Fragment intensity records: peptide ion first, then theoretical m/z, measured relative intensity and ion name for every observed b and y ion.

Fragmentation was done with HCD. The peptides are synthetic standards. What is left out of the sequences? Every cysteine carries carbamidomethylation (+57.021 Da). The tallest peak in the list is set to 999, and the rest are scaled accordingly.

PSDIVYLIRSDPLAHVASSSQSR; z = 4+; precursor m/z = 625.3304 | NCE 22
175.119 25 y1
185.092 187 b2
300.119 121 b3
413.203 98 b4
479.739 126 y9^2+
512.271 57 b5
559.970 554 b15^3+
564.274 59 y5
592.993 814 b16^3+
616.672 326 b17^3+
620.326 999 y12^2+
630.335 601 b11^2+
645.683 90 b18^3+
651.306 216 y6
663.017 171 y18^3+
696.039 286 y19^3+
722.343 557 y7
733.734 155 y20^3+
735.404 59 b13^2+
772.077 411 y21^3+
801.087 609 y22^3+
821.411 162 y8
839.452 77 b15^2+

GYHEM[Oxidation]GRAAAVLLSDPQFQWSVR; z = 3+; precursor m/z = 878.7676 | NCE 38
175.119 197 y1
274.187 38 y2
358.151 157 b3
361.219 110 y3
424.179 32 b7^2+
459.698 39 b8^2+
487.194 57 b4
495.217 253 b9^2+
524.272 52 y8^2+
530.735 489 b10^2+
547.299 161 y4
580.269 205 b11^2+
636.811 64 b12^2+
675.357 130 y5
738.386 17 y12^2+
822.426 237 y6
823.438 136 y14^2+
950.484 108 y7
1047.537 999 y8
1060.463 94 b10
1159.531 89 b11
1162.564 62 y9
1249.596 129 y10
1272.615 43 b12
1362.680 55 y11
1475.764 21 y12

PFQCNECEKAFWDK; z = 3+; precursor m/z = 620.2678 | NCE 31
147.113 355 y1
245.128 397 b2
262.140 406 y2
373.187 247 b3
448.219 298 y3
533.218 63 b4
542.250 131 y8^2+
595.287 258 y4
606.771 43 y9^2+
632.758 67 b10^2+
663.793 63 y10^2+
666.325 311 y5
743.808 586 y11^2+
776.303 113 b6
794.420 178 y6
799.332 999 b12^2+
807.837 412 y12^2+
856.845 114 b13^2+
881.372 765 y13^2+
923.462 53 y7
1083.493 139 y8
1212.535 60 y9
1326.578 63 y10
1486.609 63 y11

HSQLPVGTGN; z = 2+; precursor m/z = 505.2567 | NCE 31
133.061 999 y1
190.082 572 y2
225.098 147 b2
282.150 307 b5^2+
348.151 188 y4
353.157 292 b3
466.241 971 b4
544.273 204 y6
662.362 650 b6
719.383 286 b7
820.431 148 b8
877.453 230 b9

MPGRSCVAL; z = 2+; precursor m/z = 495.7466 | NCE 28
132.102 243 y1
203.139 297 y2
229.101 25 b2
302.207 9 y3
345.147 101 b6^2+
394.681 311 b7^2+
430.226 592 y8^2+
442.223 26 b4
529.255 11 b5
689.286 153 b6
762.393 220 y7
788.354 422 b7
859.445 999 y8

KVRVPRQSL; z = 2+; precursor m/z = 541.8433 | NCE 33
132.102 197 y1
219.134 158 y2
368.751 837 b6^2+
384.272 571 b3
428.262 326 y7^2+
432.780 197 b7^2+
476.296 317 b8^2+
477.796 212 y8^2+
483.340 194 b4
600.346 730 y5
699.415 999 y6
736.494 211 b6

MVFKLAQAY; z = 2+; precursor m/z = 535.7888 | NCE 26
182.081 437 y1
231.116 451 b2
253.118 281 y2
345.704 2 b6^2+
378.185 35 b3
381.177 40 y3
409.733 91 b7^2+
420.734 10 y7^2+
445.252 85 b8^2+
452.214 16 y4
470.269 18 y8^2+
506.280 22 b4
565.298 32 y5
619.364 53 b5
690.401 113 b6
693.393 102 y6
818.459 265 b7
840.461 999 y7
889.496 282 b8
939.530 169 y8

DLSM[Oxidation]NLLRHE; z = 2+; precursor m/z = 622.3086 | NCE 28
148.060 142 y1
229.118 286 b2
285.119 464 y2
316.150 124 b3
391.219 25 y6^2+
441.220 520 y3
463.186 25 b4
464.737 208 y7^2+
480.253 52 b8^2+
508.253 999 y8^2+
548.782 236 b9^2+
554.305 474 y4
564.795 393 y9^2+
577.229 63 b5
667.389 190 y5
690.313 125 b6
781.432 366 y6
803.397 28 b7
928.467 111 y7
959.498 244 b8
1015.499 250 y8

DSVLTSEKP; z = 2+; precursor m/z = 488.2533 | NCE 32
116.071 706 y1
203.066 625 b2
244.166 404 y2
281.148 6 y5^2+
302.135 526 b3
337.690 42 y6^2+
373.208 64 y3
387.224 24 y7^2+
415.219 124 b4
430.740 8 y8^2+
460.240 326 y4
516.266 55 b5
561.288 999 y5
674.372 877 y6
773.440 183 y7
860.472 13 y8

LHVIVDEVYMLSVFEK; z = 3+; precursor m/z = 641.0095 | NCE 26
147.113 74 y1
251.150 188 b2
276.155 57 y2
350.219 164 b3
403.724 63 b7^2+
423.224 259 y3
453.258 122 b8^2+
463.303 57 b4
508.760 170 y8^2+
522.292 145 y4
534.790 137 b9^2+
562.371 184 b5
609.324 695 y5
677.398 126 b6
722.408 961 y6
806.441 999 b7
835.939 60 y14^2+
853.449 755 y7
905.509 923 b8
1016.512 807 y8
1068.572 425 b9

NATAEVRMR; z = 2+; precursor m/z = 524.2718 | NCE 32
175.119 999 y1
186.087 812 b2
281.168 537 y4^2+
287.135 249 b3
306.159 227 y2
345.689 44 y5^2+
358.172 33 b4
381.208 226 y6^2+
431.732 685 y7^2+
462.261 70 y3
467.250 591 y8^2+
487.215 84 b5
561.329 323 y4
690.372 179 y5
742.384 228 b7
761.409 405 y6
862.456 460 y7
873.425 246 b8
933.493 54 y8

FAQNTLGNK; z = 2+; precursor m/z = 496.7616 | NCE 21
147.113 86 y1
219.113 701 b2
261.156 49 y2
318.177 253 y3
347.171 200 b3
387.709 602 y7^2+
423.227 179 y8^2+
431.261 114 y4
461.214 52 b4
532.309 137 y5
562.262 52 b5
646.352 530 y6
675.346 90 b6
732.367 18 b7
774.410 999 y7
845.448 314 y8

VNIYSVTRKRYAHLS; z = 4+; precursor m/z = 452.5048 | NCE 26
106.050 204 y1
214.119 313 b2
219.134 127 y2
292.168 17 y7^3+
327.203 16 b3
356.193 8 y3
410.907 7 y10^3+
439.918 192 y11^3+
494.272 515 y12^3+
530.295 144 b13^3+
531.967 970 y13^3+
566.323 13 y9^2+
569.981 999 y14^3+
615.857 30 y10^2+
659.373 210 y11^2+
740.905 441 y12^2+
746.394 46 y6
794.939 17 b13^2+